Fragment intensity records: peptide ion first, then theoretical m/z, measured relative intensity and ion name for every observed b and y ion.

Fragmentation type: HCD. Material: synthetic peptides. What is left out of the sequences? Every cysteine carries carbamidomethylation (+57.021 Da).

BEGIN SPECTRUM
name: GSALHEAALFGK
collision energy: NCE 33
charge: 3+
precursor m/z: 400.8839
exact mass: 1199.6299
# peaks
145.061   22% b_2 / 147.113   31% y_1 / 176.105   3% y_3^2+ / 204.134   87% y_2 /
216.098   1% b_3 / 232.647   2% y_4^2+ / 268.166   1% y_5^2+ / 351.203   84% y_3 /
368.205   1% y_7^2+ / 436.735   100% y_8^2+ / 464.287   23% y_4 / 466.241   2% b_5 /
493.277   17% y_9^2+ / 528.795   12% y_10^2+ / 535.324   18% y_5 / 572.311   2% y_11^2+ /
595.283   4% b_6 / 606.361   29% y_6 / 666.321   4% b_7 / 735.404   39% y_7 /
737.358   6% b_8 / 850.442   1% b_9 / 872.462   11% y_8 / 985.547   1% y_9
END SPECTRUM

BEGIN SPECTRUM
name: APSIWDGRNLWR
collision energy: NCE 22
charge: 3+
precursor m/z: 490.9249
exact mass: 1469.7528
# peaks
169.097   13% b_2 / 256.129   4% b_3 / 369.213   3% b_4 / 401.228   30% y_6^2+ /
458.741   4% y_7^2+ / 551.781   36% y_8^2+ / 555.293   1% b_5 / 608.323   14% y_9^2+ /
651.839   100% y_10^2+ / 670.320   6% b_6 / 700.365   19% y_11^2+
END SPECTRUM

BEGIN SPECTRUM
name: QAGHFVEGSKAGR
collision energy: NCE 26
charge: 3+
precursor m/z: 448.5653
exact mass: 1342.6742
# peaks
216.140   31% y_4^2+ / 288.167   100% y_6^2+ / 303.178   65% y_3 / 352.688   46% y_7^2+ /
402.222   38% y_8^2+ / 431.272   49% y_4 / 475.756   88% y_9^2+ / 544.286   31% y_10^2+ /
572.797   64% y_11^2+ / 575.326   70% y_6 / 608.315   44% y_12^2+ / 704.369   91% y_7
END SPECTRUM

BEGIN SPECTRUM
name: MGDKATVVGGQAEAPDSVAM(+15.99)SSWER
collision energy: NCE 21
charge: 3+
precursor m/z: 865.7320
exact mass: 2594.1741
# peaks
175.119   6% y_1 / 522.761   22% b_11^2+ / 558.279   20% b_12^2+ / 577.273   13% y_4 /
604.276   6% b_6 / 622.801   43% b_13^2+ / 640.782   100% y_11^2+ / 658.319   44% b_14^2+ /
664.305   16% y_5 / 676.301   31% y_12^2+ / 703.344   14% b_7 / 740.822   9% y_13^2+ /
802.413   25% b_8 / 811.340   13% y_6 / 857.409   34% b_18^2+ / 882.377   30% y_7 /
897.392   8% y_17^2+ / 946.926   7% y_18^2+ / 966.445   7% b_20^2+ / 981.446   7% y_8 /
1044.514   13% b_11 / 1068.478   7% y_9 / 1244.594   12% b_13 / 1280.558   96% y_11 /
1315.631   36% b_14 / 1351.595   15% y_12 / 1480.637   7% y_13
END SPECTRUM

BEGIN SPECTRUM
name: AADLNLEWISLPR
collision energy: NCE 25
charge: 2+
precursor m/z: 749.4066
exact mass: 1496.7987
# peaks
143.081   9% b_2 / 175.119   4% y_1 / 258.108   66% b_3 / 272.172   100% y_2 /
371.193   20% b_4 / 385.256   39% y_3 / 472.288   95% y_4 / 485.235   25% b_5 /
507.293   1% y_8^2+ / 564.314   1% y_9^2+ / 585.372   55% y_5 / 598.320   31% b_6 /
620.856   3% y_10^2+ / 678.370   1% y_11^2+ / 713.888   1% y_12^2+ / 727.362   16% b_7 /
771.451   79% y_6 / 900.494   90% y_7 / 913.441   13% b_8 / 1013.578   39% y_8 /
1026.526   10% b_9 / 1113.557   5% b_10 / 1127.621   46% y_9 / 1226.642   2% b_11 /
1240.705   5% y_10 / 1323.694   1% b_12 / 1355.732   4% y_11
END SPECTRUM

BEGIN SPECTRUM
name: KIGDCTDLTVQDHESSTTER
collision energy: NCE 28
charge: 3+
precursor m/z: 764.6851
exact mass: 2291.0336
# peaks
175.119   20% y_1 / 242.186   16% b_2 / 414.235   25% b_4 / 473.715   37% y_8^2+ /
531.228   20% y_9^2+ / 593.289   10% y_5 / 595.258   18% y_10^2+ / 644.792   17% y_11^2+ /
680.321   41% y_6 / 695.316   8% y_12^2+ / 742.346   25% b_13^2+ / 751.858   24% y_13^2+ /
790.340   14% b_7 / 806.867   26% b_14^2+ / 809.364   31% y_7 / 809.371   31% y_14^2+ /
850.383   9% b_15^2+ / 859.895   16% y_15^2+ / 903.424   13% b_8 / 939.910   40% y_16^2+ /
946.422   22% y_8 / 997.424   10% y_17^2+ / 1004.472   20% b_9 / 1025.935   100% y_18^2+ /
1061.449   28% y_9 / 1082.477   37% y_19^2+ / 1103.540   13% b_10 / 1189.508   21% y_10 /
1288.576   10% y_11 / 1346.626   8% b_12
END SPECTRUM

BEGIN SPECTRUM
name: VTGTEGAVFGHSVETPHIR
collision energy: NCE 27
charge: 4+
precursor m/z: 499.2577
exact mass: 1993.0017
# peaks
175.119   4% y_1 / 201.123   62% b_2 / 213.135   1% y_3^2+ / 258.145   1% b_3 /
261.661   11% y_4^2+ / 288.203   2% y_2 / 312.185   6% y_5^2+ / 359.193   5% b_4 /
359.193   5% y_9^3+ / 376.706   1% y_6^2+ / 378.200   2% y_10^3+ / 425.262   3% y_3 /
426.240   1% y_7^2+ / 427.223   6% y_11^3+ / 460.246   7% y_12^3+ / 469.756   3% y_8^2+ /
483.925   4% y_13^3+ / 488.235   1% b_5 / 502.932   18% y_14^3+ / 522.315   20% y_4 /
538.286   12% y_9^2+ / 545.257   1% b_6 / 545.946   15% y_15^3+ / 566.797   23% y_10^2+ /
572.275   5% b_12^2+ / 579.629   18% y_16^3+ / 598.636   41% y_17^3+ / 616.294   3% b_7 /
621.809   1% b_13^2+ / 623.362   10% y_5 / 632.318   29% y_18^3+ / 640.331   52% y_11^2+ /
686.331   1% b_14^2+ / 689.865   41% y_12^2+ / 715.362   1% b_8 / 725.383   20% y_13^2+ /
752.405   14% y_6 / 753.894   100% y_14^2+ / 818.416   55% y_15^2+ / 851.473   5% y_7 /
868.939   8% y_16^2+ / 897.450   5% y_17^2+ / 938.505   8% y_8 / 1075.564   1% y_9 /
1132.586   2% y_10 / 1279.654   1% y_11
END SPECTRUM

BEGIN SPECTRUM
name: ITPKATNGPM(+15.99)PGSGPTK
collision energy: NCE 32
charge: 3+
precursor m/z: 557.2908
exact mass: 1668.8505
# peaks
147.113   5% y_1 / 215.139   29% b_2 / 248.160   1% y_2 / 322.174   10% y_7^2+ /
345.213   3% y_3 / 392.222   1% b_8^2+ / 395.692   1% y_8^2+ / 402.235   5% y_4 /
440.748   2% b_9^2+ / 444.218   14% y_9^2+ / 472.729   5% y_10^2+ / 489.267   5% y_5 /
511.324   1% b_5 / 546.288   7% y_6 / 615.793   1% y_13^2+ / 643.341   100% y_7 /
663.330   1% b_14^2+ / 679.840   4% y_14^2+ / 726.414   3% b_7 / 728.367   51% y_15^2+ /
762.380   1% b_16^2+ / 778.891   5% y_16^2+ / 783.436   10% b_8 / 790.376   5% y_8 /
887.429   8% y_9 / 944.451   3% y_10 / 1058.494   2% y_11 / 1159.541   3% y_12 /
1230.578   3% y_13
END SPECTRUM

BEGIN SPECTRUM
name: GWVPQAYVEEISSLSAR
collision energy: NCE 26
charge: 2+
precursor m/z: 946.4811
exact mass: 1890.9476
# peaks
175.119   1% y_1 / 244.108   25% b_2 / 246.156   1% y_2 / 333.188   3% y_3 /
343.176   6% b_3 / 440.229   1% b_4 / 446.272   1% y_4 / 533.304   2% y_5 /
568.288   1% b_5 / 620.336   6% y_6 / 639.325   3% b_6 / 726.870   1% y_13^2+ /
733.420   3% y_7 / 775.396   100% y_14^2+ / 802.388   2% b_7 / 824.931   10% y_15^2+ /
862.463   4% y_8 / 901.457   1% b_8 / 991.505   10% y_9 / 1030.499   1% b_9 /
1090.574   8% y_10 / 1253.637   9% y_11 / 1324.674   8% y_12 / 1452.733   1% y_13 /
1549.786   14% y_14
END SPECTRUM

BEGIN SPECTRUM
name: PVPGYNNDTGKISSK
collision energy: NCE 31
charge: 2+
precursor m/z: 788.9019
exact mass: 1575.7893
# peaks
147.113   2% y_1 / 197.128   5% b_2 / 234.145   2% y_2 / 294.181   1% b_3 /
321.177   6% y_3 / 351.203   1% b_4 / 434.261   3% y_4 / 514.266   1% b_5 /
532.273   1% y_10^2+ / 562.356   1% y_5 / 613.804   3% y_11^2+ / 619.377   2% y_6 /
642.315   4% y_12^2+ / 690.841   100% y_13^2+ / 715.849   1% b_14^2+ / 720.425   5% y_7 /
740.376   3% y_14^2+ / 835.452   2% y_8 / 857.379   1% b_8 / 949.495   2% y_9 /
1063.538   4% y_10 / 1143.543   1% b_11 / 1226.601   1% y_11 / 1256.627   1% b_12 /
1283.623   3% y_12 / 1380.675   11% y_13 / 1479.744   1% y_14
END SPECTRUM